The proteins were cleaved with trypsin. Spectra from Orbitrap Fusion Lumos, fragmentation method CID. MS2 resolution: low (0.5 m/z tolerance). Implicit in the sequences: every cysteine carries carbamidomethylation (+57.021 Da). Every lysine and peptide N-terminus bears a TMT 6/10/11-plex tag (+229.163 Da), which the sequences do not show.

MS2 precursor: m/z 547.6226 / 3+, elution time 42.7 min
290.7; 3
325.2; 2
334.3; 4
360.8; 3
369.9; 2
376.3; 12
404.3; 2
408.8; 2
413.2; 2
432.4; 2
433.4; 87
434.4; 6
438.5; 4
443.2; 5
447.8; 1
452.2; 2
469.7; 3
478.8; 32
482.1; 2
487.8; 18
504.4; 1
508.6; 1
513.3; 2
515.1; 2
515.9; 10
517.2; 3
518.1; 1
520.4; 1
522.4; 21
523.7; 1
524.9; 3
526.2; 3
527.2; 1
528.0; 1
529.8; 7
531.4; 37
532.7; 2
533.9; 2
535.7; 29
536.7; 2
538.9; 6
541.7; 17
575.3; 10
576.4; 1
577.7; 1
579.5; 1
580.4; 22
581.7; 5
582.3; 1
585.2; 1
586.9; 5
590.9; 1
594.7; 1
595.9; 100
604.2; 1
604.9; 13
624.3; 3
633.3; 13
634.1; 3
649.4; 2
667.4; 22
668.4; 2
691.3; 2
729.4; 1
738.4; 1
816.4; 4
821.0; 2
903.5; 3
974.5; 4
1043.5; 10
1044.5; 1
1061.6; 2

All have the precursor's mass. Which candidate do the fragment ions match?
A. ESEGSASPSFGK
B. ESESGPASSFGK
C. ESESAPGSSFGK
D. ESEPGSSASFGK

The answer is D, ESEPGSSASFGK. Compare the matched b and y ions: 10 for A, 12 for B, 10 for C and 16 for D.

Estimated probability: 0.99
Fragment annotation:
y3++: 290.7
y4++: 334.3
y1: 376.3
y6-H2O++: 404.3
y2: 433.4
y2 isotope: 434.4
b7-H2O++: 443.2
b8-H2O++: 478.8
b8++: 487.8
b9-H2O++: 522.4
y9-H2O++: 524.9
b9++: 531.4
precursor-H2O+++: 541.7
b3: 575.3
b3 isotope: 576.4
y3: 580.4
b10-H2O++: 595.9
b10++: 604.9
b11-H2O++: 624.3
y4: 667.4
y4 isotope: 668.4
b6: 816.4
b7: 903.5
b8: 974.5
b9-H2O: 1043.5
b9-H2O isotope: 1044.5
b9: 1061.6